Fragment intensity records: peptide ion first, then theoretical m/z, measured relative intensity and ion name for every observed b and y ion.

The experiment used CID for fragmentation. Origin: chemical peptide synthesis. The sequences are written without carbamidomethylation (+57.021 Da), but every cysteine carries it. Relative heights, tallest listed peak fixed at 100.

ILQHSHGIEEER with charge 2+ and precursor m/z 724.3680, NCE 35
227.175[1] [b2] / 304.162[29] [y2] / 355.234[8] [b3] /
433.204[13] [y3] / 478.725[4] [y8++] / 492.293[16] [b4] /
547.255[41] [y9++] / 562.247[22] [y4] / 572.791[3] [b10++] /
579.325[28] [b5] / 611.284[21] [y10++] / 637.312[5] [b11++] /
667.826[30] [y11++] / 675.331[16] [y5] / 716.384[32] [b6] /
732.352[55] [y6] / 773.405[4] [b7] / 869.411[71] [y7] /
886.489[17] [b8] / 956.443[100] [y8] / 1015.532[17] [b9] /
1093.502[67] [y9] / 1144.575[47] [b10] / 1221.561[7] [y10] /
1273.617[16] [b11]

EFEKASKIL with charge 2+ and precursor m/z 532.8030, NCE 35
230.660[22] [y4++] / 245.186[33] [y2] / 277.118[6] [b2] /
330.226[8] [y6++] / 373.281[8] [y3] / 394.747[6] [y7++] /
406.161[8] [b3] / 410.714[2] [b7++] / 460.313[12] [y4] /
467.256[100] [b8++] / 468.282[22] [y8++] / 605.293[6] [b5] /
659.445[33] [y6] / 692.325[8] [b6] / 788.488[24] [y7] /
820.420[43] [b7] / 933.504[10] [b8]

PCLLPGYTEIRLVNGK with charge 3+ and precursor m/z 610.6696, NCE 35
204.134[1] [y2] / 258.091[20] [b2] / 318.177[3] [y3] /
371.175[26] [b3] / 400.261[9] [y7++] / 464.782[1] [y8++] /
484.259[20] [b4] / 515.306[16] [y9++] / 530.330[4] [y5] /
581.312[8] [b5] / 596.838[5] [y10++] / 625.349[5] [y11++] /
638.333[4] [b6] / 650.840[3] [b11++] / 673.875[88] [y12++] /
686.431[5] [y6] / 707.382[3] [b12++] / 730.417[58] [y13++] /
756.916[5] [b13++] / 786.959[100] [y14++] / 799.515[7] [y7] /
801.396[8] [b7] / 813.937[4] [b14++] / 842.448[12] [b15++] /
866.974[41] [y15++] / 1029.605[3] [y9] / 1031.487[3] [b9] /
1346.743[1] [y12]